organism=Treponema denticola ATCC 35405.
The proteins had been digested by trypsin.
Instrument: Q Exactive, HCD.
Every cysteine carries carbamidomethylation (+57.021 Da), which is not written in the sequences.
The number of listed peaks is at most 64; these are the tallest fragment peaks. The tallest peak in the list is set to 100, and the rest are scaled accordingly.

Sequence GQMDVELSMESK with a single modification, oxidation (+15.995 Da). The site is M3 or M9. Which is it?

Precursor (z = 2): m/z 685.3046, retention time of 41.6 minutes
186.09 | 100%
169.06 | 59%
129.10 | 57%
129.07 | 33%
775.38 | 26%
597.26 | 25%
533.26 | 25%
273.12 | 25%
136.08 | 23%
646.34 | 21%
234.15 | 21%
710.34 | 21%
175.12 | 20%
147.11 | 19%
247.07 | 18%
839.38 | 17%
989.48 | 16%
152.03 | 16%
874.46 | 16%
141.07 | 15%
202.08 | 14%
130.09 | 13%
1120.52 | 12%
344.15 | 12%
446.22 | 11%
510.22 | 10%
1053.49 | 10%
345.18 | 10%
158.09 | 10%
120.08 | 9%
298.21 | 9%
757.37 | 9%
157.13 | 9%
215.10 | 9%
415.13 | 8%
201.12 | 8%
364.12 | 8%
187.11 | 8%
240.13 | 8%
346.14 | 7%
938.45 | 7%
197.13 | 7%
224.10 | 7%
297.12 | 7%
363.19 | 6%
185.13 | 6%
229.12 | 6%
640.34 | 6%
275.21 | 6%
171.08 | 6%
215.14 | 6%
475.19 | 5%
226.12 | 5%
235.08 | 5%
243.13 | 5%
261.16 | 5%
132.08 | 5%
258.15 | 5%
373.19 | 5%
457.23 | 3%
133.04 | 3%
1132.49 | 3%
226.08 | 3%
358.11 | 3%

The modification is located at M9, i.e. GQMDVELSM[+15.9949]ESK. Localization to M9 is in line with y5 at 597.26, y6 at 710.34 and y7 at 839.38; localization to M3 is not.

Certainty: very high, 99%
Peak identities:
129.10  y1-18
130.09  y1-17
147.11  y1
158.09  a2
169.06  b2-17
186.09  b2
234.15  y2
344.15  internal-DVE
345.18  y3-18
346.14  internal-MDV
363.19  y3
364.12  internal-SM[+15.9949]E
415.13  b4-17
446.22  y4-64
457.23  internal-DVEL
510.22  y4
533.26  y5-64
597.26  y5
646.34  y6-64
710.34  y6
775.38  y7-64
839.38  y7
874.46  y8-64
938.45  y8
989.48  y9-64
1053.49  y9
1120.52  y10-64